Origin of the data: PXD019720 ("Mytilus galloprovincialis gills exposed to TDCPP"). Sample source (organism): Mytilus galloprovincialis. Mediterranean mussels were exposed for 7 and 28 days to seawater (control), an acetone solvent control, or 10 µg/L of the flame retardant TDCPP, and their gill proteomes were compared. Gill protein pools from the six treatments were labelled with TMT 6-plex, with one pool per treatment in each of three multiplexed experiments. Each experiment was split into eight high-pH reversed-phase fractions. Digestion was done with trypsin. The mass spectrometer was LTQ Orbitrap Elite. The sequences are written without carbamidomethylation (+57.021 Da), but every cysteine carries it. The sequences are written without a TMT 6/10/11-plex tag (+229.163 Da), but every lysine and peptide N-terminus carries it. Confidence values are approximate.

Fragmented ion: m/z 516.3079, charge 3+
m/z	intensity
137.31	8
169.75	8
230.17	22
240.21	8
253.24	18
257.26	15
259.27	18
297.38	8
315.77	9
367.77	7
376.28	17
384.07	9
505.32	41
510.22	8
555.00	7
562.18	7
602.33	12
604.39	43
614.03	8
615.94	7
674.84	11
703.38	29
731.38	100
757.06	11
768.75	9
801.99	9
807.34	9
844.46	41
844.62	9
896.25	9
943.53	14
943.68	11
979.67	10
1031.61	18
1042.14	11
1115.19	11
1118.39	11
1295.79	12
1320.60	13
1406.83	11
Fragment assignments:
230.17,tag ion
376.28,y1
505.32,y2
602.33,b4
604.39,y3
703.38,a5
731.38,b5
844.46,b6
943.53,b7
Best hit: IGDSELVVEK - 99%
Calculated mass: 1545.9020 Da
Precursor error: -0.1 ppm
Share of listed intensity explained: 50%
Bond coverage: 6 of 9
Measured neutral mass: 1545.902 Da
Order not fixed by the main ion series: I1-S4